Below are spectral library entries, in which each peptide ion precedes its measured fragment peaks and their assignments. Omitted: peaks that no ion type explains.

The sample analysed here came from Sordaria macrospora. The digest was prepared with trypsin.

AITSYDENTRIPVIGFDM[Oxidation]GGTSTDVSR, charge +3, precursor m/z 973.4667
262.151 <15> [y2]
263.070 <7> [DM[Oxidation] internal]
268.165 <6> [b3-H2O]
286.176 <13> [b3]
310.213 <8> [IPV internal]
320.124 <7> [GFD internal]
355.198 <14> [b4-H2O]
361.219 <34> [y3]
433.210 <6> [IGFD internal]
476.246 <11> [y4]
577.292 <11> [y5]
664.324 <33> [y6]
765.380 <14> [y7]
822.397 <24> [y8]
879.417 <100> [y9]
962.451 <32> [y10-CH4SO]
1026.456 <42> [y10]
1077.473 <27> [y11-CH4SO]
1134.523 <9> [b10-NH3]
1141.479 <29> [y11]
1151.524 <60> [b10]
1192.055 <13> [y22²⁺]
1224.555 <7> [y12-CH4SO]
1236.624 <36> [a11]
1264.613 <77> [b11]
1281.568 <47> [y13-CH4SO]
1288.570 <17> [y12]
1345.572 <77> [y13]
1432.738 <9> [a13]
1458.667 <13> [y14]
1460.727 <45> [b13]
1545.818 <7> [a14]
1573.799 <42> [b14]
1630.811 <16> [b15]
1654.758 <18> [y16]
2319.112 <28> [y22-CH4SO]
2670.256 <32> [y25-CH4SO]
Match probability: 99%